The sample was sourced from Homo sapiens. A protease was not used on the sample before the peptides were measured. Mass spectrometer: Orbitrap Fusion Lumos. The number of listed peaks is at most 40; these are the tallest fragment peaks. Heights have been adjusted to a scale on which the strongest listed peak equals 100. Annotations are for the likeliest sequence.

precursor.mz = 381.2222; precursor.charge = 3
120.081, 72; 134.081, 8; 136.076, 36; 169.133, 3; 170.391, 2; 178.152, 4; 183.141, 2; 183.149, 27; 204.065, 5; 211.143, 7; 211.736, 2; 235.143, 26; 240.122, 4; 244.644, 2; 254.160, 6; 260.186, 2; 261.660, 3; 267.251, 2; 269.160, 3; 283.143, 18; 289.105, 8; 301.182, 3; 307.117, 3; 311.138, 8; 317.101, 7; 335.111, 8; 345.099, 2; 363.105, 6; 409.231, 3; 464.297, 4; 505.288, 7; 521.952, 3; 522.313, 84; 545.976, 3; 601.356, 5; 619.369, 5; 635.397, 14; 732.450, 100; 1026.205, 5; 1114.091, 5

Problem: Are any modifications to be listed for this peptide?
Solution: No.

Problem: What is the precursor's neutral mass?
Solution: 1140.645 Da [(m/z − 1.00728) × 3].

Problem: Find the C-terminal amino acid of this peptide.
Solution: Leucine or isoleucine (L/I).

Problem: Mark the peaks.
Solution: 269.160 -> y2, 522.313 -> y4, 261.660 -> y4^2, 635.397 -> y5, 732.450 -> y6, 311.138 -> b2, 505.288 -> y4-NH3, 283.143 -> a2, 183.149 -> int(PL-CO), 211.143 -> int(PL), 254.160 -> int(PR), 464.297 -> int(PLPR), 601.356 -> int(PLPRH), 120.081 -> Imm-F, 136.076 -> Imm-Y

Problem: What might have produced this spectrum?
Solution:
* FYVPLPRHL (99%)

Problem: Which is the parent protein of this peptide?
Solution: Thioredoxin-related transmembrane protein 4 (TMX4, Q9H1E5), residues 214 to 222.